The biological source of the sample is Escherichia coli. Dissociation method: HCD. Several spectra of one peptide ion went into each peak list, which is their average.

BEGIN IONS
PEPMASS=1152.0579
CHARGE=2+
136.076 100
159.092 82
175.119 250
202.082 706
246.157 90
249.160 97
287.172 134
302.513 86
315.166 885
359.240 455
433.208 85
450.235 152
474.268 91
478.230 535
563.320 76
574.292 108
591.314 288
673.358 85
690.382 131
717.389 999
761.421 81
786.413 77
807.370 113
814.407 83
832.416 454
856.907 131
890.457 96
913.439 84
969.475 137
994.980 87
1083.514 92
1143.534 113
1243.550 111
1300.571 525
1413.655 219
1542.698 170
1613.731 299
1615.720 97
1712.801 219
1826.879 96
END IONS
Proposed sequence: SNIYIVAEIGC[+57.0215]NHN[+0.9840]GSVDIAR
Assignment confidence: 99%
Modified residues: carbamidomethylation on C11 and deamidation on N14; Formula: C97H155N29O34S; Monoisotopic mass: 2302.1012 Da; Matched intensity: 92%; Bonds covered: 17 of 20; Order not fixed by the main ion series: S1-N2, G15-V17
Marked peaks: 136.076 imm. Y; 175.119 y1; 202.082 b2; 246.157 y2; 287.172 a3; 315.166 b3; 359.240 y3; 450.235 a4; 474.268 y4; 478.230 b4; 563.320 a5; 574.292 b5-NH3; 591.314 b5; 673.358 b6-NH3; 690.382 b6; 717.389 y7; 761.421 b7; 807.370 y15²⁺; 814.407 y8-H2O; 832.416 y8; 856.907 y16²⁺; 890.457 b8; 913.439 y17²⁺; 969.475 y9; 994.980 y18²⁺; 1083.514 y10; 1243.550 y11; 1300.571 y12; 1413.655 y13; 1542.698 y14; 1613.731 y15; 1712.801 y16